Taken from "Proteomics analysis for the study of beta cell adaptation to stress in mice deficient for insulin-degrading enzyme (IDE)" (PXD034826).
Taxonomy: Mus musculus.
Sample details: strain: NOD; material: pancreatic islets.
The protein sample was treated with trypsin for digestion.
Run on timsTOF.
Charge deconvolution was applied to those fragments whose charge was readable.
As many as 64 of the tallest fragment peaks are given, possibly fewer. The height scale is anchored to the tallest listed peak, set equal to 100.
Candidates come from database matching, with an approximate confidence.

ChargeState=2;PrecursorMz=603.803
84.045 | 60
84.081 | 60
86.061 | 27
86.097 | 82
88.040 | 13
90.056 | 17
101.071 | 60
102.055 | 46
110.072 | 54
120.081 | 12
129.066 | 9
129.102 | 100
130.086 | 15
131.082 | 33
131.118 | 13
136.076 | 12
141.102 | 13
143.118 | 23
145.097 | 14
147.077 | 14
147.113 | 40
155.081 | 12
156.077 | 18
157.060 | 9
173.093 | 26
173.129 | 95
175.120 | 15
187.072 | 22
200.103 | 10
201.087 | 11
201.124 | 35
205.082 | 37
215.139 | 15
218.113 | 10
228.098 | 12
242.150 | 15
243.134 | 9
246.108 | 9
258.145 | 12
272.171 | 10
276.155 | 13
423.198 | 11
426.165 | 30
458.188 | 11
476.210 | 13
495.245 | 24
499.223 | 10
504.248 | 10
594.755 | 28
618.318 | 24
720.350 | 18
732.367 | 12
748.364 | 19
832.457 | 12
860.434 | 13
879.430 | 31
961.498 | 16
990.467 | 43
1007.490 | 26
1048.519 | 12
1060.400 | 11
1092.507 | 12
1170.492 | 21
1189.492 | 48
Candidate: [+57.0215]-TSETLSQAGQK - 70%
Precursor neutral mass: 1205.591 Da
Peaks accounted for: imm. E-H2O 84.045, imm. K-NH3 84.081, imm. L/I 86.097, imm. Q 101.071, imm. E 102.055, y_1-H2O 129.102, y_1-NH3 130.086, a_1 131.082, y_1 147.113, a_2 218.113, b_2-H2O 228.098, b_2 246.108, y_2-NH3 258.145, b_4-H2O 458.188, y_6 618.318, y_8 832.457, y_9 961.498, y_10 1048.519